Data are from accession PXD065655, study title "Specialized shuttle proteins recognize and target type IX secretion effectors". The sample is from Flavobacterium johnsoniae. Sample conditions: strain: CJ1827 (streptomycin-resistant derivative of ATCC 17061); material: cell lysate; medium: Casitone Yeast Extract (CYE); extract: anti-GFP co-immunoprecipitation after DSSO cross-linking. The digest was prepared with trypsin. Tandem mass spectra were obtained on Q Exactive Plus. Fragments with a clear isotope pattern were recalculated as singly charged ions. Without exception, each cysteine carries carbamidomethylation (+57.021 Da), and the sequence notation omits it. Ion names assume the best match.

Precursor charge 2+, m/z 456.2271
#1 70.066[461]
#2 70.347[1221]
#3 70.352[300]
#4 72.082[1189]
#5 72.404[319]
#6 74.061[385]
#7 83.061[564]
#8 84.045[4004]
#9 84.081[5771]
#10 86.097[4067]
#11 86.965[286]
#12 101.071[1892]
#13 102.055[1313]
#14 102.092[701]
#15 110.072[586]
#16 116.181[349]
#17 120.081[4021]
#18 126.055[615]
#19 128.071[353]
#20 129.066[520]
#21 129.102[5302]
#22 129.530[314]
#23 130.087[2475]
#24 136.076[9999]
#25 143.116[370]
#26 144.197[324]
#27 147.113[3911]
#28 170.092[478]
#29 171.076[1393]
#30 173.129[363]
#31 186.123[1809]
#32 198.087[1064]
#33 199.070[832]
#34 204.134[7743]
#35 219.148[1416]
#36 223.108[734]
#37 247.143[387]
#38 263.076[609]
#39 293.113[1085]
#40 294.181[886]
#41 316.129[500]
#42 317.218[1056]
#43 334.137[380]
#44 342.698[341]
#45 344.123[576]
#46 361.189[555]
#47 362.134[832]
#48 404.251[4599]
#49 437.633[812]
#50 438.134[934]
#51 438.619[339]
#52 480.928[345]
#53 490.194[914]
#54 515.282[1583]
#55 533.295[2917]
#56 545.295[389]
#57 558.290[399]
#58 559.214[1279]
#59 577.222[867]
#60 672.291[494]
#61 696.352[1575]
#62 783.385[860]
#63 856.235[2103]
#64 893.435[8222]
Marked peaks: y1 +K = 147.113; y2 +G = 204.134; y3 +I = 317.218; y4 +S = 404.251; y5 +E = 533.295; y6 +Y = 696.352; y7 +S = 783.385; y1-H2O = 129.102; y1-NH3 = 130.087; y2-H2O = 186.123; y5-H2O = 515.282; b2-H2O = 198.087; b2-NH3 = 199.070; b3-NH3 = 362.134; b4-H2O = 490.194; b5-H2O = 577.222; a1 = 101.071; internal YE = 293.113; imm. E-H2O = 84.045; imm. K-NH3 = 84.081; imm. L/I = 86.097; imm. E = 102.055; imm. Y = 136.076
Top candidate: QSYESIGK
Match probability: 0.99
Modified residues: none
Chemical formula: C39H62N10O15
Monoisotopic mass: 910.4396 Da
Precursor error: +0.0 ppm
Backbone bonds with an ion: 7 of 7
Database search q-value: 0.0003
Source protein: LysM domain-containing protein (SAMN05444388_105125, A0A1M5NU33)
Neutral mass: 910.440 Da